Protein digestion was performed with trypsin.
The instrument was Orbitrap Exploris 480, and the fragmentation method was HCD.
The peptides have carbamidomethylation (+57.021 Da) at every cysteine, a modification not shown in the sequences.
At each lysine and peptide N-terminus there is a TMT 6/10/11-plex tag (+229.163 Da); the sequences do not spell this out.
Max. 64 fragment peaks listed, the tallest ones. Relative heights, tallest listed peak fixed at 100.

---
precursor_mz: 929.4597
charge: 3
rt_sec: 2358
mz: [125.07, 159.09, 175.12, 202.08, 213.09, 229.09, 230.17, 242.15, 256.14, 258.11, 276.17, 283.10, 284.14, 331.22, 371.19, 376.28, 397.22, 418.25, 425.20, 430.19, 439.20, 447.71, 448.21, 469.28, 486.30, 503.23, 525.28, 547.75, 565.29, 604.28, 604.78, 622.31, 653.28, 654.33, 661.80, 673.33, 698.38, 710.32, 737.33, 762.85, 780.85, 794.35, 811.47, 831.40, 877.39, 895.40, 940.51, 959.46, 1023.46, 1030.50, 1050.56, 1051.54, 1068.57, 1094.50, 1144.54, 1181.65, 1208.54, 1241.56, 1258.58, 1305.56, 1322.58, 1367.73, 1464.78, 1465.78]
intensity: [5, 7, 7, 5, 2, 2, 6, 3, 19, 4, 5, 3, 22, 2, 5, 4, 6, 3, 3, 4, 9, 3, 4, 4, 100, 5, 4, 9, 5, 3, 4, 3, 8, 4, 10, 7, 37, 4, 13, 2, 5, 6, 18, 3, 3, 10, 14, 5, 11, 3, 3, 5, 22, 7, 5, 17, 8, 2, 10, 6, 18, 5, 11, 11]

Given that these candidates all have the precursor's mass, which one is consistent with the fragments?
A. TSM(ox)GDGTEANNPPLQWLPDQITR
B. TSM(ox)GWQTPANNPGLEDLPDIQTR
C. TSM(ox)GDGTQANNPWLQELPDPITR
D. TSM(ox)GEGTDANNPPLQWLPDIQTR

The answer is C.

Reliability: 99%
Peak assignments: 159.09 W immonium | 175.12 y1 | 213.09 PD internal | 229.09 NN internal | 230.17 tag ion | 242.15 LQ internal | 256.14 PW-CO internal | 258.11 QE internal | 276.17 y2 | 284.14 PW internal | 331.22 b1 | 371.19 LQE internal | 397.22 PWL internal | 418.25 b2 | 469.28 y4-NH3 | 486.30 y4 | 525.28 PWLQ internal | 565.29 b3 | 622.31 b4 | 654.33 PWLQE internal | 673.33 b5-CH4SO | 698.38 y6 | 737.33 b5 | 794.35 b6 | 811.47 y7 | 831.40 b7-CH4SO | 877.39 b7-H2O | 895.40 b7 | 940.51 y8 | 959.46 b8-CH4SO | 1023.46 b8 | 1030.50 b9-CH4SO | 1050.56 y9-H2O | 1051.54 y9-NH3 | 1068.57 y9 | 1094.50 b9 | 1144.54 b10-CH4SO | 1181.65 y10 | 1208.54 b10 | 1258.58 b11-CH4SO | 1305.56 b11-NH3 | 1322.58 b11 | 1367.73 y11 | 1464.78 y12 | 1465.78 y12 iso1